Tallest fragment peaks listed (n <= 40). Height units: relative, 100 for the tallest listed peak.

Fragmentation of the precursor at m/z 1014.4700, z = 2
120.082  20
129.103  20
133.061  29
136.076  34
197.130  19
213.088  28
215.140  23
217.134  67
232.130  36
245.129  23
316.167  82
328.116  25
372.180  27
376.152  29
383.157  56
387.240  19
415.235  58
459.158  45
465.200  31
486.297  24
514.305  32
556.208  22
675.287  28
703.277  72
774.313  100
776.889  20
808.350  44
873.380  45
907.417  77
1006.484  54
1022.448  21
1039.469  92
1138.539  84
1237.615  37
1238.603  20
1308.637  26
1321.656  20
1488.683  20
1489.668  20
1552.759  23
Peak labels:
133.061 y1
232.130 y2
1039.469 y9
1138.539 y10
1237.615 y11
1308.637 y12
1552.759 y14
776.889 y14++
1022.448 y9-NH3
328.116 b3-NH3
459.158 b4-NH3
556.208 b5-NH3
703.277 b6-NH3
774.313 b7-NH3
873.380 b8-NH3
1488.683 b14-NH3
217.134 int. PF-CO
245.129 int. PF
316.167 int. PFA
415.235 int. PFAV
514.305 int. PFAVV
120.082 immonium F
136.076 immonium Y
First choice: QESMPFAVVGSDKEYQVN
Confidence: 90%
Other possibilities: nothing close
PTMs: none; Molecular formula: C88H134N22O31S; Theoretical neutral mass: 2026.9306 Da; Bond coverage: 7 of 17; Protein's organism: Homo sapiens; Measured neutral mass: 2026.925 Da

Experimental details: organism=Homo sapiens. Fragmentation: HCD.